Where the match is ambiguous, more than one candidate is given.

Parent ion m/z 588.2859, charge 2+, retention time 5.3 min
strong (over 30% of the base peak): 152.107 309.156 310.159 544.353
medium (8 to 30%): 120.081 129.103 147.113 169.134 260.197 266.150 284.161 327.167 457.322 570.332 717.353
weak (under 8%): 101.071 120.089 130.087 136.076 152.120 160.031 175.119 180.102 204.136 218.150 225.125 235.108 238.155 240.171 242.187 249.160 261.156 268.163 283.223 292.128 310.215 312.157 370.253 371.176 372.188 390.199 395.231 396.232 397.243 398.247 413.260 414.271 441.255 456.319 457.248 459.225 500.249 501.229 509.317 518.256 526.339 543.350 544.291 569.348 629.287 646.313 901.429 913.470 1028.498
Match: FDK(+68.03)AQQEGGK [0.99]
Elemental formula: C51H78N14O18
Theoretical neutral mass: 1174.5619 Da
Precursor error: -3.9 ppm
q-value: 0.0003
Protein match: PTS system fructose-specific EIIB'BC component (fruA, P20966)
Location: 455-464
Observed mass: 1174.557 Da
Peaks accounted for: 101.071 is immonium Q, 120.081 is immonium F, 129.103 is y1-H2O, 130.087 is y1-NH3, 147.113 is y1, 204.136 is y2, 235.108 is a2, 261.156 is y3, 372.188 is y4-H2O, 390.199 is y4, 457.248 is y8(2+), 459.225 is b3, 500.249 is y5-H2O, 501.229 is y5-NH3, 518.256 is y5, 629.287 is y6-NH3, 646.313 is y6, 717.353 is y7, 913.470 is y8, 1028.498 is y9

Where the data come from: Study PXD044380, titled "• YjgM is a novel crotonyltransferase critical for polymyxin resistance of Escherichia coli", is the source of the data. Sample species: Escherichia coli. Experimental condition: material: whole-cell protein; genotype: wild type; extract: crotonyl-lysine peptide enrichment. Enzyme: trypsin. Recorded with HCD fragmentation (instrument: Q Exactive).